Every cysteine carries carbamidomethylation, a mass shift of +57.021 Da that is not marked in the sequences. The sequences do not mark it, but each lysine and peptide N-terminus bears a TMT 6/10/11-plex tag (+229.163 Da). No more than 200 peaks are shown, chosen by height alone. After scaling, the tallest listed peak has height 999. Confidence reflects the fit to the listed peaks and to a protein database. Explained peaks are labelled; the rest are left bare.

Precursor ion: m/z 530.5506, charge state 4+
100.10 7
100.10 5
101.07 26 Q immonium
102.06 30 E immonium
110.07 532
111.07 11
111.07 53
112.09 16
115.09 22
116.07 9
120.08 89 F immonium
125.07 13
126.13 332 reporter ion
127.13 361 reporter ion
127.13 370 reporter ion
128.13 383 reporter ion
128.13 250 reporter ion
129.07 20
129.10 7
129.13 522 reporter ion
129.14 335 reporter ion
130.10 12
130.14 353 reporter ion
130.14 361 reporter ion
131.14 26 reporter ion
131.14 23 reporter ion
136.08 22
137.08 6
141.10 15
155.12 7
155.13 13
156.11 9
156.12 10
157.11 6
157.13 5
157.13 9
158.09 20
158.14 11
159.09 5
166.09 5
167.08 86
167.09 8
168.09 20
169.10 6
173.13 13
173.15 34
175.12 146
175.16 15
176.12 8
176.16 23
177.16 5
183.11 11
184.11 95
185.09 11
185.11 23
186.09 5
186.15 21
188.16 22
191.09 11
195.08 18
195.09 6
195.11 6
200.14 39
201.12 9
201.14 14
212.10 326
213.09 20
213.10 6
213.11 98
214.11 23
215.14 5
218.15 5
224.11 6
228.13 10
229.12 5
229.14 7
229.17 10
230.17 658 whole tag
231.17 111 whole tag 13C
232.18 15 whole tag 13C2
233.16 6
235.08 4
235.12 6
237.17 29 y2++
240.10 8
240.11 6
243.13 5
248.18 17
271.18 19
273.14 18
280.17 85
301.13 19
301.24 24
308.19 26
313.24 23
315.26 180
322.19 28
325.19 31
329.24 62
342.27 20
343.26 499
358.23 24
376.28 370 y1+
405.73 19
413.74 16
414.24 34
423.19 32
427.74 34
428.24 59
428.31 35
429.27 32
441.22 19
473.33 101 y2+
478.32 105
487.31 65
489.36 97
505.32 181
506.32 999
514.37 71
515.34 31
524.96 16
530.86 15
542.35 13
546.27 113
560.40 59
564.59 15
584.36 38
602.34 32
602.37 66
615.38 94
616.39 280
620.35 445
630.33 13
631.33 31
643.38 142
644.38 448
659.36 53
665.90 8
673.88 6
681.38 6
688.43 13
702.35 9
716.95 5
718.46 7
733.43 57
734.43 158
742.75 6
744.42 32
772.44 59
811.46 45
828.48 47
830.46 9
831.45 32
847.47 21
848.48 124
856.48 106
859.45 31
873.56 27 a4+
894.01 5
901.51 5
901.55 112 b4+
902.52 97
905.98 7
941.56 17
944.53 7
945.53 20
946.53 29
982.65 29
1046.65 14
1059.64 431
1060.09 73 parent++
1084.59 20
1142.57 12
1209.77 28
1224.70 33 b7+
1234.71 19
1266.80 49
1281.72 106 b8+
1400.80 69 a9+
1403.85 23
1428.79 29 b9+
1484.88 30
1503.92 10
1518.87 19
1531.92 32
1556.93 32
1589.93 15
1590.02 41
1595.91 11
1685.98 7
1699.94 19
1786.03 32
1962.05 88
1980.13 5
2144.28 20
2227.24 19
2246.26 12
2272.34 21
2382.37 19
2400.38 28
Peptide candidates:
1) EGQKPPEGFM[Oxidation]APK | 90%
Mods: oxidation on M10
Theoretical neutral mass: 2118.1752 Da
Mass error: -0.9 ppm
Explained intensity: 37%
Bond coverage: 6 of 12
Protein match: Bifunctional 3'-phosphoadenosine 5'-phosphosulfate synthase 1 (PAPSS1, O43252)
Location: 597-609

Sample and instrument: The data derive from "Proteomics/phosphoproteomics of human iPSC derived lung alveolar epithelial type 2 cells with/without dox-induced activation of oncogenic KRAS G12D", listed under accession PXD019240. Source organism: Homo sapiens. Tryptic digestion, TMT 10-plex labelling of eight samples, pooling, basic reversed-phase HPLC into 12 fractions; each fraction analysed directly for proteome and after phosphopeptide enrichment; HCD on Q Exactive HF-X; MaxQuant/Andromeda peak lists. Proteolysis: trypsin. Spectrometer: Q Exactive HF-X. Where isotope peaks gave a fragment's charge, it was converted to its singly charged m/z.